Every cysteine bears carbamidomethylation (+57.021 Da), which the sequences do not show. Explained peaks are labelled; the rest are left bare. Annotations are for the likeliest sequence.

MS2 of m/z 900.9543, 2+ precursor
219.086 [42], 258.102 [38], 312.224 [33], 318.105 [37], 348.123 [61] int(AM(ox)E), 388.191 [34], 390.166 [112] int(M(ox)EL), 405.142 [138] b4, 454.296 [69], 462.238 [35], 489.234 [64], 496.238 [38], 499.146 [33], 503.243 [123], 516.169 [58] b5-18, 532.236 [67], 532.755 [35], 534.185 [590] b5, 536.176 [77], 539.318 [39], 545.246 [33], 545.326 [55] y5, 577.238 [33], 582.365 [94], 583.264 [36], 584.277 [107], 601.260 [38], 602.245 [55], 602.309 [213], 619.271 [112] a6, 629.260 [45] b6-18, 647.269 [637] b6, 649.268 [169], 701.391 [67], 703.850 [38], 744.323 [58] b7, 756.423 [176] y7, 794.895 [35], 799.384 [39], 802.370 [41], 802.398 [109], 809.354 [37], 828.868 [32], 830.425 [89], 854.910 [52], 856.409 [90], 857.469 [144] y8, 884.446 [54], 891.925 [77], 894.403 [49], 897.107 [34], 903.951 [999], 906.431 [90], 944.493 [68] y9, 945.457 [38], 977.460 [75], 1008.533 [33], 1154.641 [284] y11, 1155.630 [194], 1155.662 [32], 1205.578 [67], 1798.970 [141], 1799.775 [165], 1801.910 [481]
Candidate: DAAM(ox)ELPLSTPNADIVK
Match confidence: very strong
Lower-ranked matches: n/a
Elemental formula: C77H129N19O28S | Calculated monoisotopic mass: 1799.8975 Da | Matched intensity: 35% | Bonds covered: 8 of 16 | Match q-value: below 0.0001 | Protein: Phenylalanine--tRNA ligase beta subunit (pheT, B2UP38) | Species: Akkermansia muciniphila | Order not fixed by the main ion series: D1-M4, P11-N12, A13-K17

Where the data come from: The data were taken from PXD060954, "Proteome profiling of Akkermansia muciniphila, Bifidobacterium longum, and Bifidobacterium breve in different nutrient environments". The sample was taken from Akkermansia muciniphila ATCC BAA-835. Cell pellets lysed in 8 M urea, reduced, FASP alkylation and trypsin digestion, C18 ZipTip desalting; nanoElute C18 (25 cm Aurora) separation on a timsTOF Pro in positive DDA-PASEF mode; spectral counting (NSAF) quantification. Recorded for this sample: strain: ATCC BAA-835; treatment: monoculture; medium: BHI base medium; material: cell pellet; time: 24 h. For digestion, trypsin was used. Analysis was carried out on timsTOF Pro.